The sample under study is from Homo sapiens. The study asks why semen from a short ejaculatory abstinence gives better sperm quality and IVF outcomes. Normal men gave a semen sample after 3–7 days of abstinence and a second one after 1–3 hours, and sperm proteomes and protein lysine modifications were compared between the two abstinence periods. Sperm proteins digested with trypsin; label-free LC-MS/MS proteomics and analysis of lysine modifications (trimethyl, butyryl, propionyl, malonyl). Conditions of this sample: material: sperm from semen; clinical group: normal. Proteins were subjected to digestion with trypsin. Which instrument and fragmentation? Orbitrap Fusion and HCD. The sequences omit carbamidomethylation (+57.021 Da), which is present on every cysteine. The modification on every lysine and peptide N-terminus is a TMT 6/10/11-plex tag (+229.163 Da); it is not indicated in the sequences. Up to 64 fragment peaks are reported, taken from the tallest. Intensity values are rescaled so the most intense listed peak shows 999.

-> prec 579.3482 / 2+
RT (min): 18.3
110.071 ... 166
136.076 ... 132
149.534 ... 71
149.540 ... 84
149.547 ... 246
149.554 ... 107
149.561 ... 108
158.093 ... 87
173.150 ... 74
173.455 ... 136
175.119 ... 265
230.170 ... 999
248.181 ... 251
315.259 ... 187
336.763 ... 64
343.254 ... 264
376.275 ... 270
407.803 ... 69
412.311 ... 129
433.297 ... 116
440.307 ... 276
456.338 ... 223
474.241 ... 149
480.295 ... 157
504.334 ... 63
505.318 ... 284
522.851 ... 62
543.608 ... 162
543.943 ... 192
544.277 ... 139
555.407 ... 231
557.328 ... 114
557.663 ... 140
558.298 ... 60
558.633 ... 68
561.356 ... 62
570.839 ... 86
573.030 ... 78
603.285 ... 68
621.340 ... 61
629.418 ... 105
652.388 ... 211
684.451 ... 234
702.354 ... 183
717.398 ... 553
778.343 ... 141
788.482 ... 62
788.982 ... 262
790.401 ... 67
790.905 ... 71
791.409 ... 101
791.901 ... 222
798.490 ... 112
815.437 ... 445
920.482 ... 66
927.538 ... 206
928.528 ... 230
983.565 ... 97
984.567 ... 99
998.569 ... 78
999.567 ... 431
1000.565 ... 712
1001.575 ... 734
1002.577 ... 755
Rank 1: ILVENQGR
Conf.: very strong
Calculated monoisotopic mass: 1156.6767 Da
Explained intensity: 29%
Backbone bonds with an ion: 6 of 7
Assignments:
110.071 ... 166 = none
136.076 ... 132 = none
149.534 ... 71 = none
149.540 ... 84 = none
149.547 ... 246 = none
149.554 ... 107 = none
149.561 ... 108 = none
158.093 ... 87 = y1-NH3
173.150 ... 74 = none
173.455 ... 136 = none
175.119 ... 265 = y1
230.170 ... 999 = whole tag
248.181 ... 251 = none
315.259 ... 187 = a1
336.763 ... 64 = none
343.254 ... 264 = b1
376.275 ... 270 = none
407.803 ... 69 = none
412.311 ... 129 = none
433.297 ... 116 = none
440.307 ... 276 = none
456.338 ... 223 = b2
474.241 ... 149 = y4
480.295 ... 157 = none
504.334 ... 63 = none
505.318 ... 284 = none
522.851 ... 62 = none
543.608 ... 162 = none
543.943 ... 192 = none
544.277 ... 139 = none
555.407 ... 231 = b3
557.328 ... 114 = none
557.663 ... 140 = none
558.298 ... 60 = none
558.633 ... 68 = none
561.356 ... 62 = none
570.839 ... 86 = none
573.030 ... 78 = none
603.285 ... 68 = y5
621.340 ... 61 = none
629.418 ... 105 = none
652.388 ... 211 = none
684.451 ... 234 = b4
702.354 ... 183 = y6
717.398 ... 553 = none
778.343 ... 141 = none
788.482 ... 62 = none
788.982 ... 262 = none
790.401 ... 67 = none
790.905 ... 71 = none
791.409 ... 101 = none
791.901 ... 222 = none
798.490 ... 112 = b5
815.437 ... 445 = y7
920.482 ... 66 = none
927.538 ... 206 = none
928.528 ... 230 = none
983.565 ... 97 = b7
984.567 ... 99 = b7 13C
998.569 ... 78 = none
999.567 ... 431 = none
1000.565 ... 712 = none
1001.575 ... 734 = none
1002.577 ... 755 = none